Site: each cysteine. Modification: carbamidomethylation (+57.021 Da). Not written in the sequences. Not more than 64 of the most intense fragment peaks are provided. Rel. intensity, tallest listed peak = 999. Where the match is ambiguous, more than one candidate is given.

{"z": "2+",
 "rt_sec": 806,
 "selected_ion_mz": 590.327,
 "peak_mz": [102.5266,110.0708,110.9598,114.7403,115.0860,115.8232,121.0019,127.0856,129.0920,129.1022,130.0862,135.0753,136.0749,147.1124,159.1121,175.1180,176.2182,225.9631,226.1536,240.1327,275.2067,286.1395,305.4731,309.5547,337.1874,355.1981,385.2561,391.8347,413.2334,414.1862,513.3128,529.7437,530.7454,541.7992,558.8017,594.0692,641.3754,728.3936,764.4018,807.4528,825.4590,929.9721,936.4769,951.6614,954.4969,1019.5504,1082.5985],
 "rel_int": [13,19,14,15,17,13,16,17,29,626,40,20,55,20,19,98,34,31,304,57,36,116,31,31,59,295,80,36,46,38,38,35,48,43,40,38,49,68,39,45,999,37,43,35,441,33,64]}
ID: PKEPSQQPIR, secure
Chemical formula: C51H86N16O16
Calculated mass: 1178.6408 Da
Precursor neutral mass: 1178.639 Da
Stretches of unproven order: P8-I9
Fragment ions: 175.1180 y1, 385.2561 y3, 513.3128 y4, 641.3754 y5, 728.3936 y6, 825.4590 y7, 413.2334 y7^2, 954.4969 y8, 1082.5985 y9, 541.7992 y9^2, 226.1536 b2, 355.1981 b3, 807.4528 y7-H2O, 936.4769 y8-H2O, 337.1874 b3-H2O

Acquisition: The sample: run type: standard. Ions fragmented via HCD. The sample consists of synthetic peptides.